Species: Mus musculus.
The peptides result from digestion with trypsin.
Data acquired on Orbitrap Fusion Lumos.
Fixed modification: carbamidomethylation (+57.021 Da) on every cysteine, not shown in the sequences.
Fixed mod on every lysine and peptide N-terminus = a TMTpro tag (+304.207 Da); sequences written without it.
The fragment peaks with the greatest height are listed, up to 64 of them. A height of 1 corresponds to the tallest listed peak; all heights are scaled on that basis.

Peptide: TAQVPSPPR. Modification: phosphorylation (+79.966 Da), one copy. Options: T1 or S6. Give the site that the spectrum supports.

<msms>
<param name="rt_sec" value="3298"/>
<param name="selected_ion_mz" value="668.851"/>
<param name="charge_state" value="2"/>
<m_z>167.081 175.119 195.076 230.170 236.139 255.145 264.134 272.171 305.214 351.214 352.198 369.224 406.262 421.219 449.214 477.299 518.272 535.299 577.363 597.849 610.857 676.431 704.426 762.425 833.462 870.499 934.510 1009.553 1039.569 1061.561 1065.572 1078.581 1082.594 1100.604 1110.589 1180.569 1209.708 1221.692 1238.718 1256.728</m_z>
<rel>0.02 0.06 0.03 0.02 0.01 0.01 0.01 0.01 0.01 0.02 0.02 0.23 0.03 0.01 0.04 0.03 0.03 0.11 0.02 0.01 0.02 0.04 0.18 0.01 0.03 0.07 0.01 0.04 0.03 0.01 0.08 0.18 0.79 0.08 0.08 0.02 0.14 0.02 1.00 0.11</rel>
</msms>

Agreement with b1 at 406.262, b2 at 477.299 and b4 at 704.426 is found for S6 but not for T1. Site assignment: S6 (TAQVPS[Phospho]PPR).

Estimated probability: 0.99
Peak labels: 369.22 (y3); 704.43 (b4); 535.30 (y5-H3PO4); 870.50 (b6-H3PO4); 175.12 (y1); 676.43 (a4); 406.26 (b1); 833.46 (y8-H3PO4); 477.30 (b2); 352.20 (y3-NH3); 351.21 (y3-H2O); 577.36 (a3); 272.17 (y2); 305.21 (whole tag); 255.15 (y2-NH3); 762.43 (y7-H3PO4)